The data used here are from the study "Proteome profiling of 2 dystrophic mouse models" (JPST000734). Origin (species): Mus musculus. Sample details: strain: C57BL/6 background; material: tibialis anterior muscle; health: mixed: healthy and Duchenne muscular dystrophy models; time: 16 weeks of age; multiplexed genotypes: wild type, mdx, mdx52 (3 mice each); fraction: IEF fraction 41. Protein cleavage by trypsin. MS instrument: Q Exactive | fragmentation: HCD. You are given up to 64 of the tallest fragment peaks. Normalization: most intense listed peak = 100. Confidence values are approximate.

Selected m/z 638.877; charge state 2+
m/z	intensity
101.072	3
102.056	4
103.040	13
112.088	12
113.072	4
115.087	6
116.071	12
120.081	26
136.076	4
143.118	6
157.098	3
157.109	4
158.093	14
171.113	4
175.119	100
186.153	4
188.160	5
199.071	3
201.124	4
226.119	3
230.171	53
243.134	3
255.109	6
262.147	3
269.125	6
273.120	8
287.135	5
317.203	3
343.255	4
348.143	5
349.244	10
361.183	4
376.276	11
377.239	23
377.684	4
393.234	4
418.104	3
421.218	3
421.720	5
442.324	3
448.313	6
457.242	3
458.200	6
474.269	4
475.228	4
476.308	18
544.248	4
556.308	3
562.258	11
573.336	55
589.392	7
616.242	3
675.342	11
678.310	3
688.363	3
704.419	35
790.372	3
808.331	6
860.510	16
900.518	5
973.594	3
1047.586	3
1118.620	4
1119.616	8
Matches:
  (+229.16)-FVIDVGLER | 0.99
Explained intensity: 68%
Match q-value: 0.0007
Protein match: Putative pre-mRNA-splicing factor ATP-dependent RNA helicase DHX32 (Dhx32, Q8BZS9)
Order not shown by the fragments: none
Peak assignments:
y1: 175.119
y4: 474.269
y5: 573.336
y6: 688.363
y8: 900.518
b1: 377.239
b2: 476.308
b3: 589.392
b4: 704.419
b6: 860.510
b7: 973.594
y1-H2O: 157.109
y1-NH3: 158.093
y2-NH3: 287.135
y4-NH3: 457.242
y5-NH3: 556.308
a1: 349.244
a2: 448.313
int GL-CO: 143.118
int VG: 157.098
int GL: 171.113
int LE: 243.134
Imm-E: 102.056
Imm-R-NH3: 112.088
Imm-F: 120.081
tag ion: 230.171